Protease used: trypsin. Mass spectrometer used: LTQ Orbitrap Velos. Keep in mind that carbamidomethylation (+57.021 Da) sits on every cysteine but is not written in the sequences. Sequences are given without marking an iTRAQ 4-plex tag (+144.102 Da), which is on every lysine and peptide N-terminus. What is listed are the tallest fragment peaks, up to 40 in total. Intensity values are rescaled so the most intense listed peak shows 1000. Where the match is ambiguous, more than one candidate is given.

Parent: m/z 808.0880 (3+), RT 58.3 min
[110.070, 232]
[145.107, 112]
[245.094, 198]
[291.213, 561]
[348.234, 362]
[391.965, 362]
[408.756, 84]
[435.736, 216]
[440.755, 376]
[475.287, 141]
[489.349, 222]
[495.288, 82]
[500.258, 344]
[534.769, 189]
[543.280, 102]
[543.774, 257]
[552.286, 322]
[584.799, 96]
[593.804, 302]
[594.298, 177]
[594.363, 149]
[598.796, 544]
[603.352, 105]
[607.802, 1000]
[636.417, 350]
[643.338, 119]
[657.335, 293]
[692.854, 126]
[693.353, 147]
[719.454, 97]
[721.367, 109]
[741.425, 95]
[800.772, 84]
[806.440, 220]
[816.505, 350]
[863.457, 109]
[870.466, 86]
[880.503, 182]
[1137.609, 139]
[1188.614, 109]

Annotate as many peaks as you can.
- 291.213: y1 +K
- 489.349: y3 +VV
- 636.417: y4 +F
- 880.503: y6 +PM(ox)
- 440.755: y6++
- 643.338: y16+++
- 495.288: b3 +RGH
- 741.425: b5 +VF
- 870.466: b6 +E
- 435.736: b6++
- 500.258: b7++ +E
- 543.774: b8++ +S
- 607.802: b9++ +Q
- 657.335: b10++ +V
- 692.854: b11++ +A
- 721.367: b12++ +G
- 719.454: y5-CH4SO
- 816.505: y6-CH4SO
- 408.756: y6-CH4SO++
- 534.769: b8-H2O++
- 598.796: b9-H2O++
- 245.094: internal PM(ox)
- 110.070: imm H
- 145.107: intact tag
- 693.353: b11++ M+1

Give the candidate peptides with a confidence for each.
RGHVFEESQVAGTPM(ox)FVVK
Certainty: confident